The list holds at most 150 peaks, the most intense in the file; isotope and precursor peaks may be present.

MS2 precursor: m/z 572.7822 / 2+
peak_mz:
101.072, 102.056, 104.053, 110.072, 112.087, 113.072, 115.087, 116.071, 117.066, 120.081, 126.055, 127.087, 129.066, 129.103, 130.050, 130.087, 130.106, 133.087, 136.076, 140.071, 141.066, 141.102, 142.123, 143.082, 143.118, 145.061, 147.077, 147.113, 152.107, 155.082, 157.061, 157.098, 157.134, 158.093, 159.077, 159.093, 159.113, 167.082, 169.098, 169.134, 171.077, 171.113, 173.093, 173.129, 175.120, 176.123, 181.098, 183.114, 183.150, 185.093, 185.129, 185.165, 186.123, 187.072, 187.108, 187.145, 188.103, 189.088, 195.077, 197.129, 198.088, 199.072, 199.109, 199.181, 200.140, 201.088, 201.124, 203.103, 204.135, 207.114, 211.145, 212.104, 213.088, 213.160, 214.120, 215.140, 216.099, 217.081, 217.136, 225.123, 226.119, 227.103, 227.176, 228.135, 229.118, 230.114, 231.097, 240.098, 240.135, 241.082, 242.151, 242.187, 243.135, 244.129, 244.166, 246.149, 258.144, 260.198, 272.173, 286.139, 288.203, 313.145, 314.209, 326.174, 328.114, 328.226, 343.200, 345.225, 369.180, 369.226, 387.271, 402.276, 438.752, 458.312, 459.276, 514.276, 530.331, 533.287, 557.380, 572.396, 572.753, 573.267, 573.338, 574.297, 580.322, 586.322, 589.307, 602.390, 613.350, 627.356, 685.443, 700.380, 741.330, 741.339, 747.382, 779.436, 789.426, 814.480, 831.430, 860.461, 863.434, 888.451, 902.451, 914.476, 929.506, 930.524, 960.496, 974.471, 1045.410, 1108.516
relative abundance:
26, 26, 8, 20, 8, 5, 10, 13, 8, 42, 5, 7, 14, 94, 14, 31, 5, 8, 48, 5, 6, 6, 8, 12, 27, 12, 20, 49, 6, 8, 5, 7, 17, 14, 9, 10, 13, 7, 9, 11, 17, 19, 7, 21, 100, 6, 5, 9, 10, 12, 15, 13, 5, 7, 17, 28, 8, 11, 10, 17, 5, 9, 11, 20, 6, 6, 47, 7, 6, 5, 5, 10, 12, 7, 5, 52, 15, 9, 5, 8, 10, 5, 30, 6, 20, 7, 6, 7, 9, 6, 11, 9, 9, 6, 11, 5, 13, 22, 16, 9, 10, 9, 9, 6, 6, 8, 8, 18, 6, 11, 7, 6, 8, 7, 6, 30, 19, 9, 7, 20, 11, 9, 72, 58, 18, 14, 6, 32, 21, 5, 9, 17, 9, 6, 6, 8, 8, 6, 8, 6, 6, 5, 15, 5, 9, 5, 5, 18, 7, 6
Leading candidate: ETDVSPFPPR, 90%
Elemental formula: C51H77N13O17
Precursor mass error: -5.4 ppm
Bonds covered: 6 of 9
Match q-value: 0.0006
Protein's organism: Homo sapiens
Stretches of unproven order: E1-T2, D3-V4, P6-F7
Assignments: [(102.06, "a1"), (112.09, "R-NH3 immonium"), (120.08, "F immonium"), (158.09, "y1-NH3"), (175.12, "y1"), (176.12, "y1 iso1"), (203.10, "a2"), (213.09, "b2-H2O"), (231.10, "b2"), (272.17, "y2"), (328.11, "b3-H2O"), (369.23, "y3"), (613.35, "y5"), (700.38, "y6"), (914.48, "y8")]

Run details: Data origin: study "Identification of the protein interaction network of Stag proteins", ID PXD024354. The sample under study is from Homo sapiens. The proteins underwent trypsin digestion. MS/MS acquired on Q Exactive. Fragments with a clear isotope pattern were recalculated as singly charged ions.